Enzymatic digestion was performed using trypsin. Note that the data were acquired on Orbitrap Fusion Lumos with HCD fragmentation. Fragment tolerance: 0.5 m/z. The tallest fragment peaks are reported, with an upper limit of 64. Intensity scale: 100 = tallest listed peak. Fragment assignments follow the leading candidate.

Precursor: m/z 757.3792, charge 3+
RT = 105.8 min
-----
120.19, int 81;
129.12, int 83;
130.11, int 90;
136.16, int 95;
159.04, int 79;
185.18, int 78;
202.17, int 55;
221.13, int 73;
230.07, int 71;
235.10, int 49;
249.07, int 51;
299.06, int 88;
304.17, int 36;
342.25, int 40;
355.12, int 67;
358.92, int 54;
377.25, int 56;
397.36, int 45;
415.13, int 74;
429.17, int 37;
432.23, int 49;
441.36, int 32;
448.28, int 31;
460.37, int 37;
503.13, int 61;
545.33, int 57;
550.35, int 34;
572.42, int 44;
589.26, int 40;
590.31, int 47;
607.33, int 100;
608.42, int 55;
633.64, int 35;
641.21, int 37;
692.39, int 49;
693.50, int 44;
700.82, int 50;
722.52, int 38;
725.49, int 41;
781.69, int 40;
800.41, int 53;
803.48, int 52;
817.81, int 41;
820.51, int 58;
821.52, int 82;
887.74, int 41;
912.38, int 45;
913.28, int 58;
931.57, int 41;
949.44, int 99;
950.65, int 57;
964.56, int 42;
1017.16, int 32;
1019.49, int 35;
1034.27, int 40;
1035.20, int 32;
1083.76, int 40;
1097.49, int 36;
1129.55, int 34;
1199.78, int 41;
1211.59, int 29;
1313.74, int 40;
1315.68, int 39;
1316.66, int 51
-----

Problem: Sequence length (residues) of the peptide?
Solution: Residues: 19.

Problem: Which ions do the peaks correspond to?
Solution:
| m/z | ion |
|---|---|
| 397.36 | y3 |
| 607.33 | y5 |
| 722.52 | y6 |
| 1199.78 | y10 |
| 725.49 | y12^2+ |
| 912.38 | y15^2+ |
| 230.07 | b2 |
| 377.25 | b3 |
| 448.28 | b4 |
| 821.52 | b7 |
| 1019.49 | b17^2+ |
| 129.12 | y1-H2O |
| 202.17 | a2 |
| 120.19 | Imm-F |
| 136.16 | Imm-Y |

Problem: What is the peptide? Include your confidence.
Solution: NDFAFILHLADQYDPLYSK (confidence 99%)

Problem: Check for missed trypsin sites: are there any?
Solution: Zero.